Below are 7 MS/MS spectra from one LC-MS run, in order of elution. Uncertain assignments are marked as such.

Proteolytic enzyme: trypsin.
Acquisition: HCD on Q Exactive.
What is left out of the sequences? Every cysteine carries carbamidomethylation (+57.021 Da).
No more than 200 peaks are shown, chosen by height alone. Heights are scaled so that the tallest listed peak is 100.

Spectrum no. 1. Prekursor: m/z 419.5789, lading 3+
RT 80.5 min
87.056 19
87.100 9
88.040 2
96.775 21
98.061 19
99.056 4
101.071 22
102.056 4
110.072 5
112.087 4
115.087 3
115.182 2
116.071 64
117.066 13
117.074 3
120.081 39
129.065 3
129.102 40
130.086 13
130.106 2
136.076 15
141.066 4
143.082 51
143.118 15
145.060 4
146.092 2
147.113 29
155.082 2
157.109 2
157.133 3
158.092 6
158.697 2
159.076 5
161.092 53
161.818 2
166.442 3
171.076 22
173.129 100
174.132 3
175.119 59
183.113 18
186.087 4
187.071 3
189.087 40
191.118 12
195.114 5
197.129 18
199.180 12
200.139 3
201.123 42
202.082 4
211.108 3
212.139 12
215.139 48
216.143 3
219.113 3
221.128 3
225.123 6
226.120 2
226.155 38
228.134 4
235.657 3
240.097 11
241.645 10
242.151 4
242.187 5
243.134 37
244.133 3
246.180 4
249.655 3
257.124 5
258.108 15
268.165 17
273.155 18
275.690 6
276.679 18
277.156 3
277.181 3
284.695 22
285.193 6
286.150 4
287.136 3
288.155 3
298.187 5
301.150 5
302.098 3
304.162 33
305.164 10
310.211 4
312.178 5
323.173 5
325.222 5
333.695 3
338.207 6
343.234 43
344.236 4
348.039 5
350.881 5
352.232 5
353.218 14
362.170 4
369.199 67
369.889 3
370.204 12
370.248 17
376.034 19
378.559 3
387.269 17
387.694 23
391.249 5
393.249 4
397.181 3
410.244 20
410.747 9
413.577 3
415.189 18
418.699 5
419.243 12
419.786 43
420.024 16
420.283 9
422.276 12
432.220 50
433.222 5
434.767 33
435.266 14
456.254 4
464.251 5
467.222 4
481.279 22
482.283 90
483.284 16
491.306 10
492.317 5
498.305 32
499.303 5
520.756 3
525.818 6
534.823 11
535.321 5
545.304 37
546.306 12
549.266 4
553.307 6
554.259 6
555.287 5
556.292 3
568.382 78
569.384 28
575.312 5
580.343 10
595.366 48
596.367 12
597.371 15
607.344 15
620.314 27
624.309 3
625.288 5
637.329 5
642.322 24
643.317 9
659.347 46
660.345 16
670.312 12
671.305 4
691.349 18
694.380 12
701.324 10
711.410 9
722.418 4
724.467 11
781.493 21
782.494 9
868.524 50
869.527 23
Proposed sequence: KLQQVNLQER with an M+1 precursor (confidence 99%)
Calculated mass: 1254.7044 Da
Measured neutral mass: 1255.715 Da (M+1 peak)
Fragment matches: 87.056 -> immonium N, 101.071 -> immonium Q, 102.056 -> immonium E, 112.087 -> immonium R-NH3, 157.109 -> y(1)-H2O, 158.092 -> y(1)-NH3, 175.119 -> y(1), 242.187 -> b(2), 249.655 -> b(4)^2, 273.155 -> y(4)^2, 286.150 -> y(2)-H2O, 287.136 -> y(2)-NH3, 304.162 -> y(2), 305.164 -> y(2)+i, 352.232 -> b(3)-H2O, 353.218 -> b(3)-NH3, 370.248 -> b(3), 415.189 -> y(3)-NH3, 419.243 -> p^3, 432.220 -> y(3), 433.222 -> y(3)+i, 481.279 -> b(4)-NH3, 498.305 -> b(4), 545.304 -> y(4), 546.306 -> y(4)+i, 580.343 -> b(5)-NH3, 597.371 -> b(5), 642.322 -> y(5)-NH3, 659.347 -> y(5), 660.345 -> y(5)+i, 711.410 -> b(6)

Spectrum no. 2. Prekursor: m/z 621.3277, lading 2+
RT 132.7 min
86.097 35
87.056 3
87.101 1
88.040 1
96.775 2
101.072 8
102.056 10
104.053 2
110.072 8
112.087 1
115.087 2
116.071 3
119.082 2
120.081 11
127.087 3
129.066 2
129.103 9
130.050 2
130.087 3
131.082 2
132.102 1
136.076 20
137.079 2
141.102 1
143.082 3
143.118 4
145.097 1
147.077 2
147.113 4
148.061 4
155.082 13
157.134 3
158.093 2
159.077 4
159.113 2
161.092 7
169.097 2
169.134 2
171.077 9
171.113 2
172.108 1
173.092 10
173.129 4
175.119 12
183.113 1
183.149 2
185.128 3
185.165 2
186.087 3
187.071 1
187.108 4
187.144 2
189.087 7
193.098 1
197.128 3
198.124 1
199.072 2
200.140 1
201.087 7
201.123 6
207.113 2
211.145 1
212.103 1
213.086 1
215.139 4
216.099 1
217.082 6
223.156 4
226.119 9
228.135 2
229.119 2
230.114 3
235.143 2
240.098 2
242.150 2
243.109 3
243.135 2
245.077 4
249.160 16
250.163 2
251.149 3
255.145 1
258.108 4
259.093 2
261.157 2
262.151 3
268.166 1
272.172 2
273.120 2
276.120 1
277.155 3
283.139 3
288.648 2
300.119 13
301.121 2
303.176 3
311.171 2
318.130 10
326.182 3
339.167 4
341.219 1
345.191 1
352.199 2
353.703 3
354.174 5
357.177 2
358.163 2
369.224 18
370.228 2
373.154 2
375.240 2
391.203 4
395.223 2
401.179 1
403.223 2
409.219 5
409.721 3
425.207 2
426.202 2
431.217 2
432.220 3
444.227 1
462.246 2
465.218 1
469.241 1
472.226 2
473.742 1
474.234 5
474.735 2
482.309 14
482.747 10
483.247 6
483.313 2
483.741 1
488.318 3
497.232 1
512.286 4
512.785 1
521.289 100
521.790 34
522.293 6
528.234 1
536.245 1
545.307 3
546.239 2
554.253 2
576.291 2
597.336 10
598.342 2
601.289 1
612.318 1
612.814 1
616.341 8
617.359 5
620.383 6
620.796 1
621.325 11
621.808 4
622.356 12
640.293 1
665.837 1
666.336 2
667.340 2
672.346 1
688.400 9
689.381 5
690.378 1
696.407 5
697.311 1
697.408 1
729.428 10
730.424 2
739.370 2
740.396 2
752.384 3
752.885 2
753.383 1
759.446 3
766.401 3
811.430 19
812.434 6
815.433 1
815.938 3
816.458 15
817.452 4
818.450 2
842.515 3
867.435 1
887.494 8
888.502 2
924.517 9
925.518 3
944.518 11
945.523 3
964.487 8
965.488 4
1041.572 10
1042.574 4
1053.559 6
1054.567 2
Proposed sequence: no reliable match
Measured neutral mass: 1240.641 Da

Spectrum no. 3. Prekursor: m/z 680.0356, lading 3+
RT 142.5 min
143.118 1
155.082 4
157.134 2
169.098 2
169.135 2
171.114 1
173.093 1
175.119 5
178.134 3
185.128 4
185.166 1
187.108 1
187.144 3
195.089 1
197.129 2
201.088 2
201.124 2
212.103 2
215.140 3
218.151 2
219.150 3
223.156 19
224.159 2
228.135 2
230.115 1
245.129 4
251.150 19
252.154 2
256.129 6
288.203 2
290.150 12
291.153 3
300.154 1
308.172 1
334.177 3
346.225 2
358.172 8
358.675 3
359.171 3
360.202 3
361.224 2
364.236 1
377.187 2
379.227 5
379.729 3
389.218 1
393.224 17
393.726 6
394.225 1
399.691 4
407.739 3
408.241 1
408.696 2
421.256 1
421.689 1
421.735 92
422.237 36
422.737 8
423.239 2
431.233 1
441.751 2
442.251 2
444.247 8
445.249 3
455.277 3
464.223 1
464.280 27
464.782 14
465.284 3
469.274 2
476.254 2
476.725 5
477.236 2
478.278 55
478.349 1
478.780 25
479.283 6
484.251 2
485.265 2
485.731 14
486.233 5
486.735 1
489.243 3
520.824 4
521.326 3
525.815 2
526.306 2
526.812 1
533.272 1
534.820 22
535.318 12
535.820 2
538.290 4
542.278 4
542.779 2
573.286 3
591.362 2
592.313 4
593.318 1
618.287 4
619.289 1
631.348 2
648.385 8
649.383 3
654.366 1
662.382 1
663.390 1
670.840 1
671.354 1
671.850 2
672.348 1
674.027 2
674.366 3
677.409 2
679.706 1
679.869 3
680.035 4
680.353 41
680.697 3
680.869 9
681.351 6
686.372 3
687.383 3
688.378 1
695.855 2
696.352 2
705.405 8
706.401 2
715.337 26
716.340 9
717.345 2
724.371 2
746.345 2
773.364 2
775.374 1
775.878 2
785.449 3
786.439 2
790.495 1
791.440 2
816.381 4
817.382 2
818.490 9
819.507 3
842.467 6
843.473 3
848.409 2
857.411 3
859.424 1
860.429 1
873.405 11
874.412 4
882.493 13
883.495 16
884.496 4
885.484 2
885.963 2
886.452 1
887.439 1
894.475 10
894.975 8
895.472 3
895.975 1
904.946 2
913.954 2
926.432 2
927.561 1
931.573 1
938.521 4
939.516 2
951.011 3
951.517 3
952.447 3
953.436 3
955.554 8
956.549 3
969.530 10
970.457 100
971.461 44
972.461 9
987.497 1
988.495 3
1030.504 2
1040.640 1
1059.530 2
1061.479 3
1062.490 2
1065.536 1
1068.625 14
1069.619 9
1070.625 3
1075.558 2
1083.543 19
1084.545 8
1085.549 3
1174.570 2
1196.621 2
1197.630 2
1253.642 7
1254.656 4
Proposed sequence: unknown
Measured neutral mass: 2037.085 Da

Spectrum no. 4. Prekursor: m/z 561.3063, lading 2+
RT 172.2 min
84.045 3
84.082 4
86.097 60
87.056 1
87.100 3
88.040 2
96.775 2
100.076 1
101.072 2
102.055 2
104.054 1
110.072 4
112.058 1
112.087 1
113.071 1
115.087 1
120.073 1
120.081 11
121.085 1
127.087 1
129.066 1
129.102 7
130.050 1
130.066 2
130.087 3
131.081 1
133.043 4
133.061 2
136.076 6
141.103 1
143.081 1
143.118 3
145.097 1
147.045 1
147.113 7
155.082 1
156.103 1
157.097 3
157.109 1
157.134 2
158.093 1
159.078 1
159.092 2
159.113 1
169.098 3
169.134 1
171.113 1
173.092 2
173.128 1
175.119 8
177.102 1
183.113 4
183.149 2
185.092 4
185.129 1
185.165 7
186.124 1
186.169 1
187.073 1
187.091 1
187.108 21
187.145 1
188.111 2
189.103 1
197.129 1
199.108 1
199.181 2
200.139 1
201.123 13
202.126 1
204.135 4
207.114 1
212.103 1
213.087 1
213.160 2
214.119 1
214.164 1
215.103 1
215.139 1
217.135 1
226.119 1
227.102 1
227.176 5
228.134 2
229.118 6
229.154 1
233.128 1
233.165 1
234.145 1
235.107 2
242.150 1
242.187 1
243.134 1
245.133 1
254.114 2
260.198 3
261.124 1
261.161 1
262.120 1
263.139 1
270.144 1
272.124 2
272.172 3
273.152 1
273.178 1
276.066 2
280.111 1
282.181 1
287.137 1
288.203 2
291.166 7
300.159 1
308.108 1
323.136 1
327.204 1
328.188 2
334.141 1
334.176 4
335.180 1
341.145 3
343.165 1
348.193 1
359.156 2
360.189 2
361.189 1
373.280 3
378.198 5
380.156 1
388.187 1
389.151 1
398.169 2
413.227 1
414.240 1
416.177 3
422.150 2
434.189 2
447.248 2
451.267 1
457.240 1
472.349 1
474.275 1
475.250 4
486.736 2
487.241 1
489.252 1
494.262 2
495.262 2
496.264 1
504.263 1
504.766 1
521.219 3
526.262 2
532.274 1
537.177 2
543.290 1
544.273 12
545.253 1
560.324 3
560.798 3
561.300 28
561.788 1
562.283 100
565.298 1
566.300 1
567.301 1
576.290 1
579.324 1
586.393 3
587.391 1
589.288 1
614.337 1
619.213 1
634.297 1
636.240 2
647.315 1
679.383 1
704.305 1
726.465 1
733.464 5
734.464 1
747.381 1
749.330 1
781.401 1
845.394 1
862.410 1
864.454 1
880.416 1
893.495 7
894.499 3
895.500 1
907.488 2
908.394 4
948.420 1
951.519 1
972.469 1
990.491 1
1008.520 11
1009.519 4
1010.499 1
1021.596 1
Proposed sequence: IDCFNVLLK (confidence 99%)
Calculated mass: 1120.5951 Da
Measured neutral mass: 1120.598 Da
Fragment matches: 84.082 -> immonium K-NH3, 86.097 -> immonium L/I, 87.056 -> immonium N, 87.100 -> immonium L/I+i, 88.040 -> immonium D, 120.081 -> immonium F, 121.085 -> immonium F+i, 129.102 -> y(1)-H2O, 130.087 -> y(1)-NH3, 133.043 -> immonium C(cam), 147.113 -> y(1), 201.123 -> a(2), 202.126 -> a(2)+i, 229.118 -> b(2), 242.187 -> y(2)-H2O, 260.198 -> y(2), 327.204 -> internal NVL, 361.189 -> internal FNV, 373.280 -> y(3), 389.151 -> b(3), 422.150 -> internal CFN, 447.248 -> y(7)^2, 472.349 -> y(4), 474.275 -> internal FNVL, 521.219 -> internal CFNV, 537.177 -> internal DCFN, 586.393 -> y(5), 733.464 -> y(6), 734.464 -> y(6)+i, 749.330 -> b(6), 845.394 -> b(7)-NH3, 862.410 -> b(7), 893.495 -> y(7), 894.499 -> y(7)+i, 895.500 -> y(7)+2i, 990.491 -> y(8)-H2O, 1008.520 -> y(8), 1009.519 -> y(8)+i

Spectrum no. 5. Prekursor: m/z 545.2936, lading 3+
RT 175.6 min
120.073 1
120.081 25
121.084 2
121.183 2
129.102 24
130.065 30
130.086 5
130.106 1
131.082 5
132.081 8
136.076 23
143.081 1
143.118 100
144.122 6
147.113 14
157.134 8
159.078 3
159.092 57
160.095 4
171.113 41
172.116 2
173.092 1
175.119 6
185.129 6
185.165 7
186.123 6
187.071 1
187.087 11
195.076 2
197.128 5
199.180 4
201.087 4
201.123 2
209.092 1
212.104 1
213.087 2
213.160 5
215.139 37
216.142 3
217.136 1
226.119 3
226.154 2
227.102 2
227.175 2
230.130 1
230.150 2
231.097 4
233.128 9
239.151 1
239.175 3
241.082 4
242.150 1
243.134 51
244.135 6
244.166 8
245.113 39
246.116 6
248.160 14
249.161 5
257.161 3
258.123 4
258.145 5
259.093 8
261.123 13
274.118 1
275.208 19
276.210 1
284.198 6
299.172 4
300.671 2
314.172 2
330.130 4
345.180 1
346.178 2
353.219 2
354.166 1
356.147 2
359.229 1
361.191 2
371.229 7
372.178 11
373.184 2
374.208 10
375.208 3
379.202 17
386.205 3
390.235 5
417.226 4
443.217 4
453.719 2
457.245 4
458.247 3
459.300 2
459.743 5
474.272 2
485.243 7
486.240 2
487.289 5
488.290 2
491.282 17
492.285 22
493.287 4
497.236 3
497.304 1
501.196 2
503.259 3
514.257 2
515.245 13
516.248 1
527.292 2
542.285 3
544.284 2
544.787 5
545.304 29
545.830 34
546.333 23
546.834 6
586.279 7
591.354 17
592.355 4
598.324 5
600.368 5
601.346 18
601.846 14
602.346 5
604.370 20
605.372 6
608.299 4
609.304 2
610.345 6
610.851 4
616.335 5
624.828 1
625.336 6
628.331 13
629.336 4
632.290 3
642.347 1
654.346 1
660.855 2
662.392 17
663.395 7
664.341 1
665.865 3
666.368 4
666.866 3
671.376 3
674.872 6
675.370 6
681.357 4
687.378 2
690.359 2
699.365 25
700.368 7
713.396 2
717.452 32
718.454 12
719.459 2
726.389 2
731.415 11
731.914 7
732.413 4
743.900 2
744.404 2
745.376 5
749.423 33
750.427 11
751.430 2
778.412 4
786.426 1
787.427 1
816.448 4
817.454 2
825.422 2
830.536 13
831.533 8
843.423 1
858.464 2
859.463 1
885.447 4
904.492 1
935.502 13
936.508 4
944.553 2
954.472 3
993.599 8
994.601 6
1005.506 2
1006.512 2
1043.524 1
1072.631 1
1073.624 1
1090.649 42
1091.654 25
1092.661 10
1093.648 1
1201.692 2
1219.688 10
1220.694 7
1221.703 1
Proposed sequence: GKAEEIAWSAVIMTK (confidence 99%)
Calculated mass: 1632.8545 Da
Measured neutral mass: 1632.859 Da
Fragment matches: 120.081 -> b(3)-H2O^2, 129.102 -> y(1)-H2O, 130.086 -> y(1)-NH3, 130.106 -> y(1)-H2O+i, 147.113 -> y(1), 159.092 -> immonium W, 160.095 -> immonium W+i, 186.123 -> b(2), 230.150 -> y(2)-H2O, 239.151 -> b(3)-H2O, 248.160 -> y(2), 257.161 -> b(3), 258.145 -> internal SAV, 284.198 -> internal AVI, 314.172 -> internal EIA, 330.130 -> internal AEE, 346.178 -> internal IMT, 354.166 -> internal EEI-H2O, 361.191 -> y(3)-H2O, 371.229 -> internal SAVI, 372.178 -> internal EEI, 373.184 -> internal EEI+i, 379.202 -> y(3), 386.205 -> b(4), 443.217 -> internal AEEI, 459.743 -> y(8)-NH3^2, 474.272 -> y(4)-H2O, 492.285 -> y(4), 493.287 -> y(4)+i, 497.236 -> b(5)-H2O, 515.245 -> b(5), 516.248 -> b(5)+i, 591.354 -> y(5), 592.355 -> y(5)+i, 628.331 -> b(6), 629.336 -> b(6)+i, 662.392 -> y(6), 663.395 -> y(6)+i, 671.376 -> a(7), 681.357 -> b(7)-H2O, 699.365 -> b(7), 700.368 -> b(7)+i, 731.415 -> y(7)-H2O, 732.413 -> y(7)-H2O+i, 749.423 -> y(7), 750.427 -> y(7)+i, 751.430 -> y(7)+2i, 885.447 -> b(8), 935.502 -> y(8), 936.508 -> y(8)+i, 954.472 -> b(9)-H2O, 1043.524 -> b(10)

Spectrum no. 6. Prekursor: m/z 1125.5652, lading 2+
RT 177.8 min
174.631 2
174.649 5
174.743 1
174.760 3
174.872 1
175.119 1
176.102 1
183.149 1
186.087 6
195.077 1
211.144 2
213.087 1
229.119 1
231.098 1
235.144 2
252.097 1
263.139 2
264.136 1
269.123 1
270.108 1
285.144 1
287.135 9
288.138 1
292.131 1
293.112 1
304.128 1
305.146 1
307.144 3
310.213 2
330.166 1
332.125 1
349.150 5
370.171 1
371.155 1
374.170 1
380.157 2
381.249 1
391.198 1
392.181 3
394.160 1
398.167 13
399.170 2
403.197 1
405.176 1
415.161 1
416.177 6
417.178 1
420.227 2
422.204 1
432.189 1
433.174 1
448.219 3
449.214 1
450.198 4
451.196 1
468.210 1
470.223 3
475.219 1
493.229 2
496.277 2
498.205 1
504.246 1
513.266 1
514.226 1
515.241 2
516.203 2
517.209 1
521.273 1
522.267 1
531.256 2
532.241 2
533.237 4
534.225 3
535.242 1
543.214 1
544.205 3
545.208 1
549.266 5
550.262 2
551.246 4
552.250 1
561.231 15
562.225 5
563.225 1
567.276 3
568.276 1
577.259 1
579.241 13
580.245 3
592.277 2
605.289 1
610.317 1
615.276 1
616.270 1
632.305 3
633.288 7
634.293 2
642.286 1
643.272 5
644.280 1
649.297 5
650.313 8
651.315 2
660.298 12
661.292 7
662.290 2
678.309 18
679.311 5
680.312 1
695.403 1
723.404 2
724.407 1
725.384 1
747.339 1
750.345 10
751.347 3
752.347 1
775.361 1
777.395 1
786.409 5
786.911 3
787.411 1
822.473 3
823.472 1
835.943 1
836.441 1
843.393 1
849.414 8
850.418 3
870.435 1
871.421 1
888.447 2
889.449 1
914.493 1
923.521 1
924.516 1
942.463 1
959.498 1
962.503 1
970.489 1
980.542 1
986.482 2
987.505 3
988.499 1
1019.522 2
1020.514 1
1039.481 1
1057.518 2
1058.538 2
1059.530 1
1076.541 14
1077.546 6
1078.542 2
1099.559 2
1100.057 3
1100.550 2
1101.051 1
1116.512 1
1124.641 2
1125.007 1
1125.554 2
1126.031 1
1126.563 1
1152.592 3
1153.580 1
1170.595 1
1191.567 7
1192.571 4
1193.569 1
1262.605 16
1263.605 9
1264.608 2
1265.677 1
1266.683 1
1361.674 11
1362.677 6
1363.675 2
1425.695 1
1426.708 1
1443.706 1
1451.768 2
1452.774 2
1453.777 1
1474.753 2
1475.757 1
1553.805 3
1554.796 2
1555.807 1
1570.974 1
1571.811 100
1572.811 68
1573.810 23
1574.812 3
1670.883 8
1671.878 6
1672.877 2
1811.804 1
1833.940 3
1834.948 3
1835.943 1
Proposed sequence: ESGRYVPVVADGGIVTGGDICK with an M+1 precursor (confidence 98%)
Calculated mass: 2248.1158 Da
Measured neutral mass: 2249.116 Da (M+1 peak)
Fragment matches: 307.144 -> y(2), 403.197 -> y(3)-NH3, 420.227 -> y(3), 592.277 -> y(5), 649.297 -> y(6), 750.345 -> y(7), 751.347 -> y(7)+i, 752.347 -> y(7)+2i, 849.414 -> y(8), 850.418 -> y(8)+i, 962.503 -> y(9), 1019.522 -> y(10), 1058.538 -> y(11)-H2O, 1076.541 -> y(11), 1077.546 -> y(11)+i, 1078.542 -> y(11)+2i, 1191.567 -> y(12), 1192.571 -> y(12)+i, 1193.569 -> y(12)+2i, 1262.605 -> y(13), 1263.605 -> y(13)+i, 1264.608 -> y(13)+2i, 1361.674 -> y(14), 1362.677 -> y(14)+i, 1363.675 -> y(14)+2i, 1443.706 -> y(15)-NH3

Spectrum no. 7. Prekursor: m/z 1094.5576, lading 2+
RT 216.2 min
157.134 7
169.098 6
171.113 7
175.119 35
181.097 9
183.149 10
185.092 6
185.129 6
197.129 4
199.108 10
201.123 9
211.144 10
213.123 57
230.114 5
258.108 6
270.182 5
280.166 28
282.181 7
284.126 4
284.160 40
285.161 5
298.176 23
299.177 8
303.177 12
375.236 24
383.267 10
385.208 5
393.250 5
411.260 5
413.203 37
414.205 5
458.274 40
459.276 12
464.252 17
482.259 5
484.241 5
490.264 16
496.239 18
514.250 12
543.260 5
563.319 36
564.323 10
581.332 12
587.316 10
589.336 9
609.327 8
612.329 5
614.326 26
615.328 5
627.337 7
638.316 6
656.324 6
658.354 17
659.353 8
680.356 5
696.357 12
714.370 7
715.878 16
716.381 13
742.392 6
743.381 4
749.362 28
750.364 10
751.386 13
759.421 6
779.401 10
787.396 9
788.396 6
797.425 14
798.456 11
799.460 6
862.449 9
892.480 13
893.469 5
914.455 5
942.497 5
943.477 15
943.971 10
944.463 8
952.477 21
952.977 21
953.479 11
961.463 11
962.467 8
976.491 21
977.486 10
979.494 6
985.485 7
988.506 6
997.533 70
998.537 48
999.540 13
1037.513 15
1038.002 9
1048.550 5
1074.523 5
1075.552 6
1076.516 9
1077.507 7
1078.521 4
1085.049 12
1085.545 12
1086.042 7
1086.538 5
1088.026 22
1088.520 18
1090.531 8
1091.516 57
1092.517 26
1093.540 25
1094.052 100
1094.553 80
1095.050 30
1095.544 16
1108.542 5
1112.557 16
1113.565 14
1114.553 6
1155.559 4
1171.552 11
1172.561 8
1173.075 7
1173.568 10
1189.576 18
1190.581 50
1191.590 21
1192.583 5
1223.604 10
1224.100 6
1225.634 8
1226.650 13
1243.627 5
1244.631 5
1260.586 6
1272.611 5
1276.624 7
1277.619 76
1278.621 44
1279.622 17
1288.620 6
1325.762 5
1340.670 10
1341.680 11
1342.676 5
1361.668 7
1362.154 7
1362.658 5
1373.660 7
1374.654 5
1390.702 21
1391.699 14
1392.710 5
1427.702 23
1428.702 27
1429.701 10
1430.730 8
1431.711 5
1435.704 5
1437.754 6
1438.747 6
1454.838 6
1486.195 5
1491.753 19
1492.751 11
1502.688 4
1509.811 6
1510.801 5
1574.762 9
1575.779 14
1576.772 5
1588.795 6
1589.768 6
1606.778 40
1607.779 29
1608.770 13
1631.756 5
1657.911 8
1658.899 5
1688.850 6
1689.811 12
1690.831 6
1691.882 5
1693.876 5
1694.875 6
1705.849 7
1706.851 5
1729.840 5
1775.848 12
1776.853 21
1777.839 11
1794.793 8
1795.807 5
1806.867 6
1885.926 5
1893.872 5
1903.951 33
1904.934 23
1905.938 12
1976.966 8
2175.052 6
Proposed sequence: LPSLSNFSDLDPLEAEPSVR with an M+2 precursor (confidence 99%)
Calculated mass: 2185.0903 Da
Measured neutral mass: 2187.101 Da (M+2 peak)
Fragment matches: 175.119 -> y(1), 183.149 -> a(2), 211.144 -> b(2), 270.182 -> a(3), 280.166 -> b(3)-H2O, 284.160 -> internal PSV, 285.161 -> internal PSV+i, 298.176 -> b(3), 299.177 -> b(3)+i, 383.267 -> a(4), 385.208 -> internal PSLS, 393.250 -> b(4)-H2O, 411.260 -> b(4), 413.203 -> internal EPSV, 414.205 -> internal EPSV+i, 458.274 -> y(4), 459.276 -> y(4)+i, 587.316 -> y(5), 658.354 -> y(6), 659.353 -> y(6)+i, 787.396 -> y(7), 788.396 -> y(7)+i, 961.463 -> b(9), 962.467 -> b(9)+i, 997.533 -> y(9), 998.537 -> y(9)+i, 999.540 -> y(9)+2i, 1085.049 -> p-NH3^2, 1085.545 -> p-NH3^2+i, 1086.042 -> p-NH3^2+2i, 1086.538 -> p-NH3^2+3i, 1112.557 -> y(10), 1113.565 -> y(10)+i, 1189.576 -> b(11), 1190.581 -> b(11)+i, 1191.590 -> b(11)+2i, 1192.583 -> b(11)+3i, 1225.634 -> y(11), 1340.670 -> y(12), 1341.680 -> y(12)+i, 1342.676 -> y(12)+2i, 1427.702 -> y(13), 1428.702 -> y(13)+i, 1429.701 -> y(13)+2i, 1574.762 -> y(14), 1775.848 -> y(16), 1776.853 -> y(16)+i